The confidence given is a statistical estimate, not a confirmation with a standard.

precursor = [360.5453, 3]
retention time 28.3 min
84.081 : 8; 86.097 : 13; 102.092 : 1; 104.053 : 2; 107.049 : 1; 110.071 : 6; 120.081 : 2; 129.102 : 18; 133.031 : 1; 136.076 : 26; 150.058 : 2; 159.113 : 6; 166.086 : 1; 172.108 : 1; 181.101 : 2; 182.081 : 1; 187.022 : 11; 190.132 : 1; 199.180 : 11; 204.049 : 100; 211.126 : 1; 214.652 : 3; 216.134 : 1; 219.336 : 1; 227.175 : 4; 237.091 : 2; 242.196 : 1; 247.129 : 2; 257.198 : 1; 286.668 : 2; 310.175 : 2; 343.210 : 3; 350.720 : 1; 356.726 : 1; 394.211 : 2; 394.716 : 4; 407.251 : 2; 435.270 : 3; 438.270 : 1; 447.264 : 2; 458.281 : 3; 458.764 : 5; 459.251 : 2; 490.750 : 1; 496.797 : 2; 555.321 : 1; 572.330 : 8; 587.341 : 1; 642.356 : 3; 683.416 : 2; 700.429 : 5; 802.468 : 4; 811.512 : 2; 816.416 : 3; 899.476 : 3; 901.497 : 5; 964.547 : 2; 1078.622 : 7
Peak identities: {"y1": 182.081, "y2": 310.175, "y3": 438.270, "y7++": 447.264, "y8++": 496.797, "b3": 343.210, "b3++": 172.108, "b6": 642.356, "y3-NH3++": 211.126, "a2": 159.113, "imm. K-NH3": 84.081, "imm. L/I": 86.097, "imm. Y": 136.076}
ID: SVRIADKKY
Conf.: confident, 99%
Mods: none; Formula: C48H82N14O14; Precursor error: +0.5 ppm; Bond coverage: 6 of 8; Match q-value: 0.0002; Protein: Bone marrow stromal antigen 2 (BST2, Q10589); Position in protein: 145-153; Protein's organism: Homo sapiens; Precursor neutral mass: 1078.614 Da; Residues the ladder does not order: I4-D6

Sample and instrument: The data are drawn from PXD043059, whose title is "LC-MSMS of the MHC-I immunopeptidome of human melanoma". Taxonomy: Homo sapiens. Recorded for this sample: extract: MHC class I immunoprecipitated peptides. No protease step here; the peptides were measured undigested. Source instrument: orbitrap.